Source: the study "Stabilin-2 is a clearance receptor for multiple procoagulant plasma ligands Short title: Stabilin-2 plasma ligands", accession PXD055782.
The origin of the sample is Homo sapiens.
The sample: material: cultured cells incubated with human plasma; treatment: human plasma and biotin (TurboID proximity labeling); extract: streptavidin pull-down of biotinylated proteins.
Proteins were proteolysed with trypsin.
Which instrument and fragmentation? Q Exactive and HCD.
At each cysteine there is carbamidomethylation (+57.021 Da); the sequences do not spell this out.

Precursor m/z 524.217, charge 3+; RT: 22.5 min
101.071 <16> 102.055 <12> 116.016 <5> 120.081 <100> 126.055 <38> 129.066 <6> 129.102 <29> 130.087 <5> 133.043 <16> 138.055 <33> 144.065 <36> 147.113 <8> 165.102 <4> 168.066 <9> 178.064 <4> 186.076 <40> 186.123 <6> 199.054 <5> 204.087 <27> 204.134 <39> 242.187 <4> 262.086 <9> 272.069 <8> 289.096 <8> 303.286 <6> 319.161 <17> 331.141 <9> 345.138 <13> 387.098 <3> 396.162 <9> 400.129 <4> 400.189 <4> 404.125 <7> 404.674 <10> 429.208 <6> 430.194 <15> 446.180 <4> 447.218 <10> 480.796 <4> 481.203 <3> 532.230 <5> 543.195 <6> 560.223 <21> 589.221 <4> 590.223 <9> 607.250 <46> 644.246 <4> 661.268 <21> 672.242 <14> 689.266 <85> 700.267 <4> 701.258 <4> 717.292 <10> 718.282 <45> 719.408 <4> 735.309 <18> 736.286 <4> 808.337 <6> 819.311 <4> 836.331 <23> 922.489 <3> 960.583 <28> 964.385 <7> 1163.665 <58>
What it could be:
1) CERNEFQCQDGK (0.99)
Monoisotopic mass: 1569.6300 Da
Bonds covered: 9 of 11
Protein: Low-density lipoprotein receptor (LDLR, P01130)
Neutral mass: 1569.629 Da
Order not fixed by the main ion series: C1-R3
Ions assigned: imm Q = 101.07, imm E = 102.06, imm F = 120.08, y1-H2O = 129.10, y1-NH3 = 130.09, a1 = 133.04, y1 = 147.11, y2-H2O = 186.12, y2 = 204.13, a2 = 262.09, b2-H2O = 272.07, internal-QC = 289.10, y3 = 319.16, b5^2 = 345.14, internal-CQD = 404.13, y4-H2O = 429.21, y4-NH3 = 430.19, b3 = 446.18, y4 = 447.22, a4 = 532.23, b4-NH3 = 543.20, b4 = 560.22, y5-NH3 = 590.22, y5 = 607.25, a5 = 661.27, b5-NH3 = 672.24, b5 = 689.27, y6-H2O = 717.29, y6-NH3 = 718.28, y6 = 735.31, a6 = 808.34, b6-NH3 = 819.31, b6 = 836.33, b7 = 964.39